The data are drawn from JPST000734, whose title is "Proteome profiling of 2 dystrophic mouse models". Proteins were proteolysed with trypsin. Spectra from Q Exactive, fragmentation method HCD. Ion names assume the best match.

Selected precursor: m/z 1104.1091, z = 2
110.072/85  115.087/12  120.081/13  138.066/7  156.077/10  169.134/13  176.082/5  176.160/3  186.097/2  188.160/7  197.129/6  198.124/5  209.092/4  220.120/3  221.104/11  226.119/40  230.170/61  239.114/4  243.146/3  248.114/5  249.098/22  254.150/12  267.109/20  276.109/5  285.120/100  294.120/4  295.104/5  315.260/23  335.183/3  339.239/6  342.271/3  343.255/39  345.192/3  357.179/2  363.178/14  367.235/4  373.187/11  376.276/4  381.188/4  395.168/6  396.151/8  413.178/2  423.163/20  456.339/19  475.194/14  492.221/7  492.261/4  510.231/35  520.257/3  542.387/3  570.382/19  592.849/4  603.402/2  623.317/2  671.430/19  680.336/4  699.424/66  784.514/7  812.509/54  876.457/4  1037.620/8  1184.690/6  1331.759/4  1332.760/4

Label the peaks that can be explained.
285.120 -> y2, 413.178 -> y3, 510.231 -> y4, 623.317 -> y5, 680.336 -> y6, 876.457 -> y8, 343.255 -> b1, 456.339 -> b2, 570.382 -> b3, 699.424 -> b4, 812.509 -> b5, 1037.620 -> b7, 1184.690 -> b8, 1331.759 -> b9, 267.109 -> y2-H2O, 395.168 -> y3-H2O, 396.151 -> y3-NH3, 492.221 -> y4-H2O, 315.260 -> a1, 542.387 -> a3, 671.430 -> a4, 784.514 -> a5, 169.134 -> internal-PV-CO, 197.129 -> internal-PV, 198.124 -> internal-PQ-CO, 226.119 -> internal-PQ, 254.150 -> internal-PVG, 357.179 -> internal-INE, 363.178 -> internal-PQH, 367.235 -> internal-PVGL, 373.187 -> internal-PQF, 520.257 -> internal-PQFF, 110.072 -> Imm-H, 120.081 -> Imm-F, 230.170 -> cleaved tag, 1332.760 -> b9 M+1

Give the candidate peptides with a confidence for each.
(tmt)-IINELPQFFPVGLPQHE [very strong]

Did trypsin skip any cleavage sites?
Zero missed sites.

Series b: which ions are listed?
b1, b2, b3, b4, b5, b7, b8 and b9.

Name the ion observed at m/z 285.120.
The peak at m/z 285.120 belongs to y2, i.e. the last 2 residues (HE), charge 1+.